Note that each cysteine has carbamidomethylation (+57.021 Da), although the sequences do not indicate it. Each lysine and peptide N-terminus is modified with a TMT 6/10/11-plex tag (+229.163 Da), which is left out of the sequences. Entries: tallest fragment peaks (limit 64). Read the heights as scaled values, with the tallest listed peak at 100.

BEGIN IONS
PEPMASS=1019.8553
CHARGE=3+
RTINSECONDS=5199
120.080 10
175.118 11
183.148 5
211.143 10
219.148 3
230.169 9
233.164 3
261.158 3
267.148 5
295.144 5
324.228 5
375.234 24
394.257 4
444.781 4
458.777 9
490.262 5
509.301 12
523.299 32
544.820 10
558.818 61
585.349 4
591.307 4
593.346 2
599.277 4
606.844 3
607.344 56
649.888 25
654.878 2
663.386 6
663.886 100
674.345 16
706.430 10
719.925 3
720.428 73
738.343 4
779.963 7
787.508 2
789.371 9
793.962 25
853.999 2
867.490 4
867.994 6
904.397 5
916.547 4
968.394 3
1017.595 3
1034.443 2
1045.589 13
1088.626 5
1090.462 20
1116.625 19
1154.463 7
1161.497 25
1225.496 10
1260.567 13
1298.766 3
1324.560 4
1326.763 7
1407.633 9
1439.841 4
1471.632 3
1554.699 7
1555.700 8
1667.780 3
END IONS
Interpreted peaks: {"175.118": "y1 +R", "375.234": "y3 +SL", "490.262": "y4 +D", "591.307": "y5 +T", "738.343": "y6 +M[Oxidation]", "968.394": "y8 +DD", "1154.463": "y10 +GE", "1225.496": "y11 +A", "1324.560": "y12 +V", "1471.632": "y13 +F", "787.508": "b3 +AKE", "394.257": "b3^2", "916.547": "b4 +E", "458.777": "b4^2", "1045.589": "b5 +E", "523.299": "b5^2", "1116.625": "b6 +A", "558.818": "b6^2", "607.344": "b7^2 +P", "1326.763": "b8 +L", "663.886": "b8^2", "1439.841": "b9 +L", "720.428": "b9^2", "793.962": "b10^2 +F", "867.490": "b11^2 +F", "674.345": "y6-CH4SO", "789.371": "y7-CH4SO", "904.397": "y8-CH4SO", "1090.462": "y10-CH4SO", "1161.497": "y11-CH4SO", "1260.567": "y12-CH4SO", "1407.633": "y13-CH4SO", "1554.699": "y14-CH4SO", "1667.780": "y15-CH4SO", "654.878": "b8-H2O^2", "1017.595": "a5", "1088.626": "a6", "1298.766": "a8", "183.148": "internal PL-CO", "211.143": "internal PL", "233.164": "internal LF-CO", "261.158": "internal LF", "267.148": "internal FF-CO", "295.144": "internal FF", "324.228": "internal PLL", "120.080": "imm(F)", "230.169": "intact tag", "867.994": "b11^2 M+1", "1555.700": "y14-CH4SO M+1"}
Interpretation: AKEEEAPLLFFVAGEDDM[Oxidation]TDSLR (0.99)
Mods: oxidation on M18; Calculated mass: 3056.5418 Da; Precursor mass error: +0.7 ppm; Cleavages seen: 17 of 22; Order not shown by the fragments: A1-E3, G14-E15, S21-L22

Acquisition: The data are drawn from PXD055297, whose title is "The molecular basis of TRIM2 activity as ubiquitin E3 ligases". Organisms in this study: Homo sapiens and Mus musculus. Sample details: method: TMT isobaric labelling, high pH reversed-phase fractionation, nanoLC-MS/MS DDA; fraction: fraction 11. Protease used: trypsin. These are HCD spectra.